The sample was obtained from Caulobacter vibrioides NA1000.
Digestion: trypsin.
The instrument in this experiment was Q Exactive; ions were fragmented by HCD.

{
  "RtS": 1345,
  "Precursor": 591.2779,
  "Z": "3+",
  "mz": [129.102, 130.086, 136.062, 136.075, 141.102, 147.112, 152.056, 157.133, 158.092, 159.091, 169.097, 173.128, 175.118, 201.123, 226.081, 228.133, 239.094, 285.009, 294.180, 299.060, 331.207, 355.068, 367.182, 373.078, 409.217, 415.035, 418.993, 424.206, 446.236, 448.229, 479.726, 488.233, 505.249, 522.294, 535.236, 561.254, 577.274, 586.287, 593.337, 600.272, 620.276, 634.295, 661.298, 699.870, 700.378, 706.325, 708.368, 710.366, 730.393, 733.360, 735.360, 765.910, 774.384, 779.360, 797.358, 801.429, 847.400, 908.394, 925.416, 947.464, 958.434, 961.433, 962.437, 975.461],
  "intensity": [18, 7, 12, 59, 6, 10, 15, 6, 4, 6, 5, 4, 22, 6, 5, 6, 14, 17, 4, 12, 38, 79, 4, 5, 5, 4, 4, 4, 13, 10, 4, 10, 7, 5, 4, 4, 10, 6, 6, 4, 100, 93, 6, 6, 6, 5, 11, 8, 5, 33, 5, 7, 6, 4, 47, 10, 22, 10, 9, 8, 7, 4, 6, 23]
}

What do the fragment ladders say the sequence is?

Since the precursor at m/z 591.2779 has charge 3+, its neutral mass is 1770.812 Da.

From the C-terminus, the y series, with water plus one proton (19.018) as its origin:
y1 175.118: +156.100 = R
y 331.207: +156.089 = possibly R, or G + V
y 446.236: +115.029 = D
y 577.274: +131.038 = M
y 634.295: +57.021 = G
y 797.358: +163.063 = Y
y 925.416: +128.058 = Q
Remainder from the last y ion to MH+: 846.40 = an unresolved gap

b ladder, read from the N-terminal end, beginning with a proton (1.007):
b 448.229: +447.222 = an unresolved gap
b 505.249: +57.020 = G
b 620.276: +115.027 = D
b 733.360: +113.084 = L/I
b 847.400: +114.040 = N
b 975.461: +128.061 = Q

Putting the steps together: <gap 447.222>GDLNQYGMD<gap 156.089>R. This is not a full sequence. L is written for L/I.

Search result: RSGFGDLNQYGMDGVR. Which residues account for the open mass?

Gap 447.222 -> RSGF (447.223)
Gap 156.089 -> GV (156.090)
Whole peptide: calculated 1770.811 Da, measured 1770.812.

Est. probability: 99%
What each peak is: 620.28 (b6); 634.30 (y6); 136.08 (Y immonium); 797.36 (y7); 331.21 (y3); 733.36 (b7); 975.46 (b9); 175.12 (y1); 847.40 (b8); 446.24 (y4); 448.23 (b4); 908.39 (y8-NH3); 488.23 (b9^2); 577.27 (y5); 925.42 (y8); 947.46 (a9); 958.43 (b9-NH3); 505.25 (b5); 228.13 (LN internal); 479.73 (b9-NH3^2); 424.21 (b8^2); 367.18 (b7^2); 158.09 (y1-NH3); 561.25 (b10-NH3^2)
Further peaks fit a co-eluting peptide: LSDRNPDYVDALYAR [z=3] - 201.12 (b2); 409.22 (y3); 593.34 (y5); 708.37 (y6); 961.43 (b8)